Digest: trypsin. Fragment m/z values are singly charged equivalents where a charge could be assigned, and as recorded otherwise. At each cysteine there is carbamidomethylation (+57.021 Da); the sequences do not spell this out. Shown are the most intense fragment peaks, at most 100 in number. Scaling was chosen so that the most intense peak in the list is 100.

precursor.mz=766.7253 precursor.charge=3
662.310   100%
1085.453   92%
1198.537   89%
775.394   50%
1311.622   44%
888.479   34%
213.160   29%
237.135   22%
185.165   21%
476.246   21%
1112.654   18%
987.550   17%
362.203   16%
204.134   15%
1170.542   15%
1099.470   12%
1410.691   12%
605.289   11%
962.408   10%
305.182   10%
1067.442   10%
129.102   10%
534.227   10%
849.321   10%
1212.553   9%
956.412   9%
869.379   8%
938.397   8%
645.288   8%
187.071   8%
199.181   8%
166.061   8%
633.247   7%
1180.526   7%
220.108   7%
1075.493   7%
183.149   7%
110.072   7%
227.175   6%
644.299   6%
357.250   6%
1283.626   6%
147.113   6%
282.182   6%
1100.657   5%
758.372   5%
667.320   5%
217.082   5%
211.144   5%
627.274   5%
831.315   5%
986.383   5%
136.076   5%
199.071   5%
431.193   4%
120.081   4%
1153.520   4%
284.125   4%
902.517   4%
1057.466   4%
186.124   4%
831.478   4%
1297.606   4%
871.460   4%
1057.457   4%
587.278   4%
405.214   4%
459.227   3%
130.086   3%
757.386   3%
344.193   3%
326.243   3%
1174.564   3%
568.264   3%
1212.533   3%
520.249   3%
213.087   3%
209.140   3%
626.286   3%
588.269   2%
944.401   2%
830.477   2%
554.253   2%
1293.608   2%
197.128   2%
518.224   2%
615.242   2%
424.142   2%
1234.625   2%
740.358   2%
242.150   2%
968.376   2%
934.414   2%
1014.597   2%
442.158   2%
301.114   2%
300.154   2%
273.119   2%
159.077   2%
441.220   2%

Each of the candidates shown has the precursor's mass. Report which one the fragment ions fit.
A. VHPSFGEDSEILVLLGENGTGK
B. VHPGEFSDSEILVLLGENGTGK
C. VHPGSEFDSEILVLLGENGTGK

Option B, VHPGEFSDSEILVLLGENGTGK. Totals of matched b and y ions: 17 for A, 19 for B and 17 for C.

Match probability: 99%
Ion assignments:
147.113 → y1
204.134 → y2
305.182 → y3
362.203 → y4
476.246 → y5
605.289 → y6
662.310 → y7
775.394 → y8
888.479 → y9
987.550 → y10
237.135 → b2
520.249 → b5
667.320 → b6
869.379 → b8
956.412 → b9
1085.453 → b10
1198.537 → b11
1311.622 → b12
1410.691 → b13
129.102 → y1-H2O
130.086 → y1-NH3
186.124 → y2-H2O
344.193 → y4-H2O
587.278 → y6-H2O
644.299 → y7-H2O
645.288 → y7-NH3
757.386 → y8-H2O
758.372 → y8-NH3
871.460 → y9-NH3
938.397 → b9-H2O
1067.442 → b10-H2O
534.227 → b10-H2O 2+
1180.526 → b11-H2O
1293.608 → b12-H2O
209.140 → a2
1057.457 → a10
1170.542 → a11
1283.626 → a12
159.077 → int. GT
185.165 → int. LV-CO
187.071 → int. GE
199.071 → int. SE-H2O
199.181 → int. IL-CO
213.160 → int. LV
217.082 → int. SE
227.175 → int. IL
273.119 → int. NGT
284.125 → int. PGE
300.154 → int. LGE
301.114 → int. GEN
326.243 → int. ILV
431.193 → int. PGEF
518.224 → int. PGEFS
110.072 → Imm-H
120.081 → Imm-F